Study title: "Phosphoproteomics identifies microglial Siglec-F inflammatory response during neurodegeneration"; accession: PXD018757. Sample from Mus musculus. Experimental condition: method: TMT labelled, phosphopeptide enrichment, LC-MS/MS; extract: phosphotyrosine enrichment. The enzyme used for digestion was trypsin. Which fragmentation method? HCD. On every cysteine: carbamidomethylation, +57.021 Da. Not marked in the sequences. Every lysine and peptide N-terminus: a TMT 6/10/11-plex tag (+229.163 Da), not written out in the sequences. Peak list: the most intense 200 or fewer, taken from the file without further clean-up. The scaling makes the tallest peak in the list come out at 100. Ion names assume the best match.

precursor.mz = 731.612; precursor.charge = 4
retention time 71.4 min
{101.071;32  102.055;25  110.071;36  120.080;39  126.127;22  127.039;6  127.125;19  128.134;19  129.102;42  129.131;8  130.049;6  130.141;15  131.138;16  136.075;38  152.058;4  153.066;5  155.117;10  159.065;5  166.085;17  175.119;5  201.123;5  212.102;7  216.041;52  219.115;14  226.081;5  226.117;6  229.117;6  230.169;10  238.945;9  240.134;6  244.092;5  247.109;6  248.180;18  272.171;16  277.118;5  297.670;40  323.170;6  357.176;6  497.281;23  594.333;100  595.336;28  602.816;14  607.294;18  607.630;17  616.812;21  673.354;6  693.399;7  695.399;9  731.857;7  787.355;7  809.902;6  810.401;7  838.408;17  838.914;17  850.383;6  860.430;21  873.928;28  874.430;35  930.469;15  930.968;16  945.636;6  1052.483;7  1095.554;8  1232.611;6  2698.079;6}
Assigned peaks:
m/z 175.119: y1
m/z 272.171: y2
m/z 497.281: y4
m/z 594.333: y5
m/z 297.670: y5^2
m/z 693.399: y6
m/z 695.399: b4
m/z 1095.554: b8
m/z 1232.611: b9
m/z 616.812: b9^2
m/z 673.354: b10^2
m/z 809.902: b13^2
m/z 838.408: b14^2
m/z 873.928: b15^2
m/z 930.469: b16^2
m/z 201.123: internal-SL
m/z 226.117: internal-PQ
m/z 244.092: internal-DGA
m/z 323.170: internal-PPQ
m/z 357.176: internal-DGAL
m/z 101.071: Q immonium
m/z 102.055: E immonium
m/z 110.071: H immonium
m/z 136.075: Y immonium
m/z 216.041: Y(ph) immonium
m/z 230.169: tag ion
m/z 126.127: reporter
m/z 127.125: reporter
m/z 128.134: reporter
m/z 129.131: reporter
m/z 130.141: reporter
m/z 131.138: reporter
m/z 595.336: y5 iso1
m/z 810.401: b13^2 iso1
m/z 838.914: b14^2 iso1
m/z 874.430: b15^2 iso1
m/z 930.968: b16^2 iso1
Candidates:
1. QHSLPSSEHLGTDGALY[Phospho]QVPPQPR | 99%
Elemental formula: C122[13C]4H197N35[15N]O42P
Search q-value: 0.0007
Precursor neutral mass: 2922.419 Da
Order not shown by the fragments: Q1-L4, P5-E8, G11-D13, Y17-Q18, P21-Q22